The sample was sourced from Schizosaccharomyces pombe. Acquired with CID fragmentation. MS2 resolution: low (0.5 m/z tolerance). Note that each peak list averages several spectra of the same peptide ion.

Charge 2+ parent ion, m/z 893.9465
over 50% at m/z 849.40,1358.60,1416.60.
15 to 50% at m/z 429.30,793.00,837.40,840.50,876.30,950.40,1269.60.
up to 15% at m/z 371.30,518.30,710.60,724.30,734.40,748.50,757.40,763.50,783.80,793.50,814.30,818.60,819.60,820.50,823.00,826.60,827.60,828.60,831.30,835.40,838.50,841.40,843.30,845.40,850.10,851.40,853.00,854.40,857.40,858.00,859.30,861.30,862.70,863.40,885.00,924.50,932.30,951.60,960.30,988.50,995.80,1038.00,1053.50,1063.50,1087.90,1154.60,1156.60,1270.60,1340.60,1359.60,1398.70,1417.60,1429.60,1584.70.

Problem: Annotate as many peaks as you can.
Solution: y4 371.30, b4 429.30, y5 518.30, b7 724.30, y7 734.40, b8 837.40, b8 isotope 838.50, y8-H2O 845.40, y8 863.40, p-H2O 2+ 885.00, b9 924.50, y9 950.40, y9 isotope 951.60, b10 1053.50, y10 1063.50, b11 1154.60, b12 1269.60, b12 isotope 1270.60, y13-H2O 1340.60, y13 1358.60, y13 isotope 1359.60, b13-H2O 1398.70, b13 1416.60, b13 isotope 1417.60, y14 1429.60, b15 1584.70

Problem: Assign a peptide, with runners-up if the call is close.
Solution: TQQAPPTLSETDFPALA (confidence 0.99)

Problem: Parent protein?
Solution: Ribosome-associated protein oga1 (oga1, O42914), residues 268 to 284.

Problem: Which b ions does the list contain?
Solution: b4, b7, b8, b9, b10, b11, b12, b13 and b15.

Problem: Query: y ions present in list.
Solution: y4, y5, y7, y8, y9, y10, y13 and y14.

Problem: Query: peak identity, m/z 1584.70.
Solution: m/z 1584.70 is assigned as b15, that is, the first 15 residues (TQQAPPTLSETDFPA), charge 1+.